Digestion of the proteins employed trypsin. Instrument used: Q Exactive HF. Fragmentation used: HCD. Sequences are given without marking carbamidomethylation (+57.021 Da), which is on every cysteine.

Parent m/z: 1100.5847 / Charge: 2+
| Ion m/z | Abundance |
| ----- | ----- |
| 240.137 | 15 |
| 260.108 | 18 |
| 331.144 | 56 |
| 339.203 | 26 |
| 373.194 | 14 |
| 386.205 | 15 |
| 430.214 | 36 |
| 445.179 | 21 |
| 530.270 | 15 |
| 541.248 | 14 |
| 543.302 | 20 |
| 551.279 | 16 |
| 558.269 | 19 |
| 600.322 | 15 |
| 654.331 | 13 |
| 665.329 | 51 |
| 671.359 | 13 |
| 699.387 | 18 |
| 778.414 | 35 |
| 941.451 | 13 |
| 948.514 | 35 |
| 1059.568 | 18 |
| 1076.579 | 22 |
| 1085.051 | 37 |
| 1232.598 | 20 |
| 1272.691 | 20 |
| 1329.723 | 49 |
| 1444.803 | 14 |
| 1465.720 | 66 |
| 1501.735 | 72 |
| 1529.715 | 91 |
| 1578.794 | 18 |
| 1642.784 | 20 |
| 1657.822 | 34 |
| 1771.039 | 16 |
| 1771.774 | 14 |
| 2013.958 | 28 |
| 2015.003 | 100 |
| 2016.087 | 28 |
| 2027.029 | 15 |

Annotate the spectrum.
int(VC) 260.11; b3 331.14; int(CVL) 373.19; y3-H2O 386.21; b4 430.21; b5 543.30; y4 551.28; y5 665.33; b6 699.39; y6 778.41; y8 948.51; y9 1076.58; y11 1272.69; y12 1329.72

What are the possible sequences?
  AVCVLK[+27.9949]GDGPVQGIINFEQK - 0.90

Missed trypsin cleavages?
No.

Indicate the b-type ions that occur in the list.
b3, b4, b5 and b6.

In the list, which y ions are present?
y4, y5, y6, y8, y9, y11 and y12.

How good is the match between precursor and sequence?
theoretical_mz=1100.5752; error=+8.7 ppm.